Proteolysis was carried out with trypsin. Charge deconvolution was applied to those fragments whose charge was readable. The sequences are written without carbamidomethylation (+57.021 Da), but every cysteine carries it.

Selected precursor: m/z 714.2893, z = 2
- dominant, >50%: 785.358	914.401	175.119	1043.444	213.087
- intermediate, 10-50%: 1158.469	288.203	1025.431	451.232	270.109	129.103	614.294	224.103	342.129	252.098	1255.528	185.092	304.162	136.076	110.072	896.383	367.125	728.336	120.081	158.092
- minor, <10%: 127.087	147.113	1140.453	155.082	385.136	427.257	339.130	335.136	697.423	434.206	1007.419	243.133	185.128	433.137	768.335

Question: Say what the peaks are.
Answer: {"120.081": "imm(F)", "127.087": "internal GP-CO", "136.076": "imm(Y)", "155.082": "internal GP", "158.092": "y1-NH3", "175.119": "y1", "185.092": "internal PD-CO", "213.087": "internal PD", "252.098": "b3-H2O", "270.109": "b3", "304.162": "y2", "335.136": "internal GNY", "342.129": "internal PDE", "367.125": "b4-H2O", "385.136": "b4", "434.206": "y3-NH3", "451.232": "y3", "614.294": "y4", "728.336": "y5", "768.335": "y6-NH3", "785.358": "y6", "896.383": "y7-H2O", "914.401": "y7", "1025.431": "y8-H2O", "1043.444": "y8", "1140.453": "y9-H2O", "1158.469": "y9", "1255.528": "y10"}

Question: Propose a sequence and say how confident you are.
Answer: DGPDEEGNYFER (prob. 99%)

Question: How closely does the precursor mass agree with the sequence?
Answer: Taking 714.2891 as the calculated m/z, the error equals +0.2 ppm.